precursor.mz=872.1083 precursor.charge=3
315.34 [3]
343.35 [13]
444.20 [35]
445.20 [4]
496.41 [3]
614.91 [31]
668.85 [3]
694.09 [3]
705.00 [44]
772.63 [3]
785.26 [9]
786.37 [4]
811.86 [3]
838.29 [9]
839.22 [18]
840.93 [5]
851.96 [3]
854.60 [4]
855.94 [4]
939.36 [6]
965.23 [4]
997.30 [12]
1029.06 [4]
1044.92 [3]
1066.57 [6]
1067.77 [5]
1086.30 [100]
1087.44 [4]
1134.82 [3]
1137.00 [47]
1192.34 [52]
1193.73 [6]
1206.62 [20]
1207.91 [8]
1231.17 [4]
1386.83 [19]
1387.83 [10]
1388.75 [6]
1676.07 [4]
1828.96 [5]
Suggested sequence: [TMT6plex]-IPAYFITVHDPAVPPGEDPDGR with a sodium ion in place of a proton (+21.982 Da) (unlocalised) (weak)
Identified fragments:
315.34 [3] = a1
343.35 [13] = b1
444.20 [35] = y4
445.20 [4] = y4 iso1
496.41 [3] = ?
614.91 [31] = ?
668.85 [3] = ?
694.09 [3] = ?
705.00 [44] = b10++
772.63 [3] = ?
785.26 [9] = ?
786.37 [4] = ?
811.86 [3] = ?
838.29 [9] = b13++
839.22 [18] = ?
840.93 [5] = y16++
851.96 [3] = ?
854.60 [4] = ?
855.94 [4] = ?
939.36 [6] = y9
965.23 [4] = ?
997.30 [12] = ?
1029.06 [4] = ?
1044.92 [3] = ?
1066.57 [6] = ?
1067.77 [5] = ?
1086.30 [100] = b18++
1087.44 [4] = ?
1134.82 [3] = ?
1137.00 [47] = y21++
1192.34 [52] = b20++
1193.73 [6] = ?
1206.62 [20] = y12
1207.91 [8] = ?
1231.17 [4] = ?
1386.83 [19] = ?
1387.83 [10] = ?
1388.75 [6] = ?
1676.07 [4] = b13
1828.96 [5] = ?

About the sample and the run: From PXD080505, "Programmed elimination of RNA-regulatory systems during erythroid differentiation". Organisms in this study: Homo sapiens and Mus musculus. The study asks how the CTLH (GID) ubiquitin ligase complex, directed by YPEL5, eliminates RNA-regulatory proteins during late erythropoiesis. These runs are the 12 basic reversed-phase fractions of one TMT-multiplexed proteomics experiment on sorted blood reticulocytes, apparently comparing mice deficient in UBE2H or MAEA (CTLH pathway components) with controls. Sample conditions: material: sorted blood reticulocytes; method: TMT multiplexed, SPS-MS3 with FAIMS; fraction: BPRP fraction 11. Cleavage enzyme: trypsin. Dissociation method: CID. MS2 resolution: low (0.5 m/z tolerance).